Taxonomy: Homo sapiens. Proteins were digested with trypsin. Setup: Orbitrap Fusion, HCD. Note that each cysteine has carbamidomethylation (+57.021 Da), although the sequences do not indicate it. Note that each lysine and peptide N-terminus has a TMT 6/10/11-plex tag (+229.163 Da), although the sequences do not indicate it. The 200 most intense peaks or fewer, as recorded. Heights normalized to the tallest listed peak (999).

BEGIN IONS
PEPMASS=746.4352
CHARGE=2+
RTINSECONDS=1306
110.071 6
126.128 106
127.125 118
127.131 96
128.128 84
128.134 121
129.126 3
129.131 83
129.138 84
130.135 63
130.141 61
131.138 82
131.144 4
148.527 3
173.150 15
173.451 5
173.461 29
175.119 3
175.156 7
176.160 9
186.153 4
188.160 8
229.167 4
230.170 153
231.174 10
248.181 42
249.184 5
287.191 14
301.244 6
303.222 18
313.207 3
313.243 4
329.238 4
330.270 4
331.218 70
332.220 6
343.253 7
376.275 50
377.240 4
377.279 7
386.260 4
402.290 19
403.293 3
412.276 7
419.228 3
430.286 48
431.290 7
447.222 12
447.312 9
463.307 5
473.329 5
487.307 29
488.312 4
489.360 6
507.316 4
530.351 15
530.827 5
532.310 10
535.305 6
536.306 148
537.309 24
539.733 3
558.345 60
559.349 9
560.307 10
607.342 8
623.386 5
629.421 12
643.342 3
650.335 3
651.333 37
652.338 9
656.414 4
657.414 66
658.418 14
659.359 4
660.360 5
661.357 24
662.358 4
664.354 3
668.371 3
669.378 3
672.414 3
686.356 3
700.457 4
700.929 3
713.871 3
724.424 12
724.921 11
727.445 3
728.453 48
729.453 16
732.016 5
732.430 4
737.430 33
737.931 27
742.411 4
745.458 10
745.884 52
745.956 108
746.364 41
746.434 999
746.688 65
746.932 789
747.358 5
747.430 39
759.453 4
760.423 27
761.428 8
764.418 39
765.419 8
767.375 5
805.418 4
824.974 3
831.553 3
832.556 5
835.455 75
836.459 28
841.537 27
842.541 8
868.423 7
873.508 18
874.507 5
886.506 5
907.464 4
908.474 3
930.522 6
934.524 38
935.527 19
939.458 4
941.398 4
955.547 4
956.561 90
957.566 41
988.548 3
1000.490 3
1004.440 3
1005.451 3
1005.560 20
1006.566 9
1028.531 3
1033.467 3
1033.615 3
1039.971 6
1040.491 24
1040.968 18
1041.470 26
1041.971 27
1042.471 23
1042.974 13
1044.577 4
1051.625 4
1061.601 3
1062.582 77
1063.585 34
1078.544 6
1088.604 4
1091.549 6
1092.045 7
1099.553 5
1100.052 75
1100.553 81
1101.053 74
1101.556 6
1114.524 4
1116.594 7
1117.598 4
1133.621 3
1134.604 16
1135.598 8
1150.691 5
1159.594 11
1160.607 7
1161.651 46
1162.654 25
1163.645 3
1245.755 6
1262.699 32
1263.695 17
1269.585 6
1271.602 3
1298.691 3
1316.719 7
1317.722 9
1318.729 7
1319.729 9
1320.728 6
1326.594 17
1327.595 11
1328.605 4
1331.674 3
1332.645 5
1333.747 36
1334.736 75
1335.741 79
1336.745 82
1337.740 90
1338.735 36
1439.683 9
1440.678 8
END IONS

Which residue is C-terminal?
K, that is, lysine.

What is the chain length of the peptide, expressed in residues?
10 amino acid residues.

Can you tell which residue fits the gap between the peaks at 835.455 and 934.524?
Taking the difference yields 99.069, in agreement with valine (V), residue mass 99.068.

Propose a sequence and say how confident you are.
TVGAVALDCK
Probability correct: 99%
Lower-ranked matches: none in contention

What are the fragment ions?
126.128 = reporter ion | 127.125 = reporter ion | 127.131 = reporter ion | 128.128 = reporter ion | 128.134 = reporter ion | 129.126 = reporter ion | 129.131 = reporter ion | 129.138 = reporter ion | 130.135 = reporter ion | 130.141 = reporter ion | 131.138 = reporter ion | 131.144 = reporter ion | 230.170 = intact tag | 231.174 = intact tag M+1 | 303.222 = a(1) | 331.218 = b(1) | 332.220 = b(1) M+1 | 376.275 = y(1) | 377.279 = y(1) M+1 | 402.290 = a(2) | 403.293 = a(2) M+1 | 412.276 = b(2)-H2O | 430.286 = b(2) | 431.290 = b(2) M+1 | 487.307 = b(3) | 488.312 = b(3) M+1 | 530.351 = a(4) | 536.306 = y(2) | 537.309 = y(2) M+1 | 558.345 = b(4) | 559.349 = b(4) M+1 | 629.421 = a(5) | 651.333 = y(3) | 652.338 = y(3) M+1 | 657.414 = b(5) | 658.418 = b(5) M+1 | 700.457 = a(6) | 728.453 = b(6) | 729.453 = b(6) M+1 | 737.430 = p-H2O++ | 737.931 = p-H2O++ M+1 | 746.434 = p++ | 746.932 = p++ M+1 | 747.430 = p++ M+2 | 764.418 = y(4) | 765.419 = y(4) M+1 | 835.455 = y(5) | 836.459 = y(5) M+1 | 841.537 = b(7) | 842.541 = b(7) M+1 | 934.524 = y(6) | 935.527 = y(6) M+1 | 956.561 = b(8) | 957.566 = b(8) M+1 | 1005.560 = y(7) | 1006.566 = y(7) M+1 | 1044.577 = y(8)-H2O | 1062.582 = y(8) | 1063.585 = y(8) M+1 | 1088.604 = a(9) | 1116.594 = b(9) | 1117.598 = b(9) M+1 | 1161.651 = y(9) | 1162.654 = y(9) M+1